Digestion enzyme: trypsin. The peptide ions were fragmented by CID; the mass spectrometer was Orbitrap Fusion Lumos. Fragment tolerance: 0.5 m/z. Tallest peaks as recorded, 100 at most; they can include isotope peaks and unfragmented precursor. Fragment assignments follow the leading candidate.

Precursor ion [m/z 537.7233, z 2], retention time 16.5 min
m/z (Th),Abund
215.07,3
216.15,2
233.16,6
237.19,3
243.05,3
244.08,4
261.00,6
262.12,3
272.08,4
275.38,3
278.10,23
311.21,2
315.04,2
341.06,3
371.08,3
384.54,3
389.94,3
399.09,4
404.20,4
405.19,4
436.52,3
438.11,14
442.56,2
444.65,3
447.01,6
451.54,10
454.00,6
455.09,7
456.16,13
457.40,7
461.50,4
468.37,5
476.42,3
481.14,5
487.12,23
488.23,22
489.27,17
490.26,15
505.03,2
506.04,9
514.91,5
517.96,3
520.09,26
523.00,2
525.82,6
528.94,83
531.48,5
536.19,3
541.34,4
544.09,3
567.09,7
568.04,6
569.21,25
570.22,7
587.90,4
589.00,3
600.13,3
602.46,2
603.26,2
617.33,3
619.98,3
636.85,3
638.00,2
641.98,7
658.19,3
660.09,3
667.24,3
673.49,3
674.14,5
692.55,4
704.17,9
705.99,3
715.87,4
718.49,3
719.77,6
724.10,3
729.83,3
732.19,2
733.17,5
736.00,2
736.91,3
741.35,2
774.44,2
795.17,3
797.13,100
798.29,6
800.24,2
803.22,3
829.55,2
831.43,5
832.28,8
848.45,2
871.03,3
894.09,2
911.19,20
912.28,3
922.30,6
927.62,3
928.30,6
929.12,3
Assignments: y3 +YQK (438.11) | y4 +M (569.21) | y5 +C[+125.0477] (797.13) | y6++ +N (456.16) | b2 +YN (278.10) | b3 +C[+125.0477] (506.04) | b5 +MY (800.24) | b6 +Q (928.30) | b2-NH3 (261.00) | y6 or b6-NH3 (911.19) | p-H2O++ (528.94) | y4 isotope (570.22) | y5 isotope (798.29) | b6 isotope (929.12)
Best candidate: YNC[+125.0477]MYQK (near certain, 99%)
PTMs: N-ethylmaleimide on C3 | Molecular formula: C47H67N11O14S2 | Error: +0.9 ppm | Matched intensity: 44% | Bonds covered: 6 of 6 | Order not fixed by the main ion series: none